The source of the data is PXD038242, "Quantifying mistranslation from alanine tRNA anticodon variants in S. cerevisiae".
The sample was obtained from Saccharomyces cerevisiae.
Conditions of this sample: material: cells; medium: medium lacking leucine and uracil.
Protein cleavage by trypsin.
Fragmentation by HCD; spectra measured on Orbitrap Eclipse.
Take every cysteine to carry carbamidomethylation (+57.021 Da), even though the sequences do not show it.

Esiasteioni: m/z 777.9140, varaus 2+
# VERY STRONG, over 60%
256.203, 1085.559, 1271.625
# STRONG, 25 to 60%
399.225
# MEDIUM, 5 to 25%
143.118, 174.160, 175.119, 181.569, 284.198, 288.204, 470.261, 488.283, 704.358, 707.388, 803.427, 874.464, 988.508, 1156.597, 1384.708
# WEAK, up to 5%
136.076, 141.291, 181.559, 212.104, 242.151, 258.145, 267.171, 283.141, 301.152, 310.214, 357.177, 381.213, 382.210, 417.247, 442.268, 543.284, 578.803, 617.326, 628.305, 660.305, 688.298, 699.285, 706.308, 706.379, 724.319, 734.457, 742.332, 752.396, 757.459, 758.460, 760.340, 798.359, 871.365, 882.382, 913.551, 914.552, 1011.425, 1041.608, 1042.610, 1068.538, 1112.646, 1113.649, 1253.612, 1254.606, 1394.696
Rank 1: K[+42.0106]IDAPNAVSEAELR - 0.99
Molecular formula: C66H111N19O24 | Theoretical neutral mass: 1553.8049 Da | Precursor error: +5.5 ppm | Intensity explained: 82% | Bond coverage: 13 of 13 | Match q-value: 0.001 | Source protein: Small COPII coat GTPase SAR1 (SAR1, P20606) | Residues: 133-146 | Taxon: Saccharomyces cerevisiae | Observed mass: 1553.813 Da
Fragment matches: 175.12 = y1; 288.20 = y2; 417.25 = y3; 488.28 = y4; 617.33 = y5; 704.36 = y6; 803.43 = y7; 874.46 = y8; 988.51 = y9; 1085.56 = y10; 543.28 = y10++; 1156.60 = y11; 578.80 = y11++; 1271.63 = y12; 1384.71 = y13; 284.20 = b2; 399.23 = b3; 470.26 = b4; 752.40 = b7; 1068.54 = y10-NH3; 1253.61 = y12-H2O; 1254.61 = y12-NH3; 267.17 = b2-NH3; 381.21 = b3-H2O; 143.12 = a1; 256.20 = a2; 442.27 = a4; 212.10 = internal PN; 258.15 = internal AVS; 283.14 = internal APN; 382.21 = internal PNAV